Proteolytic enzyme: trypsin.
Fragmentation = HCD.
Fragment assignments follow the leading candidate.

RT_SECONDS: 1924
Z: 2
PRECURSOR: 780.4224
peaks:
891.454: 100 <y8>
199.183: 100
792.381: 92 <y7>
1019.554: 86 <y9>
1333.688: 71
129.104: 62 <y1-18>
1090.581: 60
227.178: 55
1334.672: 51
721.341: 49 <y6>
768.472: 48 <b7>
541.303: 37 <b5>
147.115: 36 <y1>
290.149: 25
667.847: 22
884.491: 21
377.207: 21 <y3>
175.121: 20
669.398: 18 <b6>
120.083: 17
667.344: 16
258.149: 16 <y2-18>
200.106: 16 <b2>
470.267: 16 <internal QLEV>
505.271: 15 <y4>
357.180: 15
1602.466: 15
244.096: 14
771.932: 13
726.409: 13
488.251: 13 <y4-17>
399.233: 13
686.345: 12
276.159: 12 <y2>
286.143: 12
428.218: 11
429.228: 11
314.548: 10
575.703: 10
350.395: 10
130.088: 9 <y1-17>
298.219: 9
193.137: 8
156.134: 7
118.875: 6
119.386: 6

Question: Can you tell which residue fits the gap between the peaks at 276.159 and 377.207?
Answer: The peaks are 101.048 apart, matching threonine (T) with residue mass 101.048.

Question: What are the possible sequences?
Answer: AQLEVKVASEQTEK
P(correct): 0.99

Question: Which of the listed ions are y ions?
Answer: y1, y2, y3, y4, y6, y7, y8 and y9.

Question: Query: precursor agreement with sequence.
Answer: Theoretical m/z 780.4174; mass error +6.4 ppm.

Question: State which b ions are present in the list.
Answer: b2, b5, b6 and b7.